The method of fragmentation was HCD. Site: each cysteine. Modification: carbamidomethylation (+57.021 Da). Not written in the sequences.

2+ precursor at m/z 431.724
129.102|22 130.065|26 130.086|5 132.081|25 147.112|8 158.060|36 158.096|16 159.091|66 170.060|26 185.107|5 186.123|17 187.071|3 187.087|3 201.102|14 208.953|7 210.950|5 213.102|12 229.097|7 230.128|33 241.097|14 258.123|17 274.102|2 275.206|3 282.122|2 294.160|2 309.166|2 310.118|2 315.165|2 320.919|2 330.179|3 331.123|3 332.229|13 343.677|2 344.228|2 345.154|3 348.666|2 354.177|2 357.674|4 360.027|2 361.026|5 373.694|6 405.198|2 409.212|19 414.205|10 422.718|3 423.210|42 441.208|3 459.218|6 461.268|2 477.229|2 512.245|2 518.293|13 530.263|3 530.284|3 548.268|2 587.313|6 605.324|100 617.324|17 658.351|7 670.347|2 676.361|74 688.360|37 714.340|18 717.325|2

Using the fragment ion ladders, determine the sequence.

Precursor m/z = 431.724, charge = 2+, neutral mass = 861.433 Da.

y-ion ladder, read starting at the C-terminus, from H2O plus a proton (19.018):
y1 147.112: +128.094 = K
y2 275.206: +128.094 = K
y3 332.229: +57.023 = G
y4 461.268: +129.039 = E
y5 518.293: +57.025 = G
y6 605.324: +87.031 = S
y7 676.361: +71.037 = A
From the last y ion to the intact peptide (MH+): 186.08 = W

b fragments, read from the N-terminus, starting with one proton (1.007):
b2 258.123: +257.116 = maybe A + W, or E + Q; order not shown
b3 345.154: +87.031 = S

So the match is WASGEGKK, and its mass works out to 861.434 Da.

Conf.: 0.99
Fragment matches:
147.112  y(1)
275.206  y(2)
332.229  y(3)
461.268  y(4)
518.293  y(5)
605.324  y(6)
676.361  y(7)
258.123  b(2)
345.154  b(3)
129.102  y(1)-H2O
130.086  y(1)-NH3
587.313  y(6)-H2O
294.160  y(6)-H2O 2+
658.351  y(7)-H2O
230.128  a(2)
422.718  precursor-H2O 2+
423.210  precursor-NH3 2+
186.123  GK internal
187.071  GE internal
274.102  SGE internal
315.165  EGK internal
331.123  SGEG internal
159.091  immonium W